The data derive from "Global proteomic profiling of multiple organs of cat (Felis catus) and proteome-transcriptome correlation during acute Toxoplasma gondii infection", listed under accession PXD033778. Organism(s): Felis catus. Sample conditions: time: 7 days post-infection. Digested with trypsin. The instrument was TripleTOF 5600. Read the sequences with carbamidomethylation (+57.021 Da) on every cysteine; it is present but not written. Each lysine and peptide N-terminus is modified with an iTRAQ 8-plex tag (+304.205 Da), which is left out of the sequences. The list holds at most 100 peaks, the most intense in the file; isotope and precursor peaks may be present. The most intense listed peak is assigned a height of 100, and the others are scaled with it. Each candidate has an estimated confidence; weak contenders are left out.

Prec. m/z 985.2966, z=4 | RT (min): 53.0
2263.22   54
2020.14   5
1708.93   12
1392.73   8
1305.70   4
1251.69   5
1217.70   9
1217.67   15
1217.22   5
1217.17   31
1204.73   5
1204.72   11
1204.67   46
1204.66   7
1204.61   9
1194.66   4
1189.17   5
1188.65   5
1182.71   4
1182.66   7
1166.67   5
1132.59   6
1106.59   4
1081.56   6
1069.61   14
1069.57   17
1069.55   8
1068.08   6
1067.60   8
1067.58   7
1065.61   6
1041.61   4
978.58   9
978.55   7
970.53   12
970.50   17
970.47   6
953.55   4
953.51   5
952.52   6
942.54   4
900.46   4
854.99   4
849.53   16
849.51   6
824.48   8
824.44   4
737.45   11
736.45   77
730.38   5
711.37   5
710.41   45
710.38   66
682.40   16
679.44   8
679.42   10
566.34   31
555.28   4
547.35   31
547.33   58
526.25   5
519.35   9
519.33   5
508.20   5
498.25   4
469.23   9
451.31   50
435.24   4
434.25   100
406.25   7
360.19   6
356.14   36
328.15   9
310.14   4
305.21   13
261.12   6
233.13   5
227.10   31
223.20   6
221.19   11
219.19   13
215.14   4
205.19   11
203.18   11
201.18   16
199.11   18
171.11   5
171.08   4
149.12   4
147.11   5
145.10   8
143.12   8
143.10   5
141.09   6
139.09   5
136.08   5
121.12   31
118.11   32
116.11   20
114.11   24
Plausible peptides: {"EIYPYVIQELRPTLNELGISTPEELGLDK": "high, 99%"}
Molecular formula: C165[13C]14H289N41[15N]2O55
Theoretical neutral mass: 3937.1550 Da
Precursor mass error: +0.6 ppm
Bonds covered: 21 of 28
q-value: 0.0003
Protein: Cytochrome c oxidase subunit 5A, mitochondrial (COX5A, A0ABI7ZZN3)
Protein positions: 84-112
Taxon: Felis catus
Precursor neutral mass: 3937.157 Da
Residues whose order the peaks leave open: P4-Y5, Q8-R11, P12-L14, P22-E23
Annotated peaks:
- b_1+, 434.25
- y_4+, 736.45
- b_16+, 2263.22
- y_1+, 451.31
- y_8+, 1204.67
- b_3+, 710.41
- internal PEE, 356.14
- tag reporter, 118.11
- b_2+, 547.35
- y_2+, 566.34
- b_18++, 1217.17
- internal PE, 227.10
- tag reporter, 121.12
- tag reporter, 114.11
- tag reporter, 116.11
- internal PT, 199.11
- b_6+, 1069.57
- a_3+, 682.40
- y_5+, 849.53
- b_18++ isotope, 1217.67
- whole tag, 305.21
- b_11+, 1708.93
- b_5+, 970.53
- y_4+ isotope, 737.45
- a_2+, 519.35
- internal PEEL, 469.23
- internal TPE, 328.15
- y_6+, 978.58
- y_3+, 679.44
- internal LG-CO, 143.12
- y_10+, 1392.73
- b_15++, 1067.60
- a_1+, 406.25
- b_7+, 1182.66
- internal YP, 261.12
- internal PYV, 360.19
- b_5-H2O+, 952.52
- internal YP-CO, 233.13
- imm Y, 136.08
- b_17++, 1188.65
- internal LG, 171.11
- b_14+, 2020.14
- internal PEELG, 526.25
- b_11++, 854.99
- y_9+, 1305.70
- internal TL, 215.14
- y_18-H2O++, 1106.59
- internal TPE-H2O, 310.14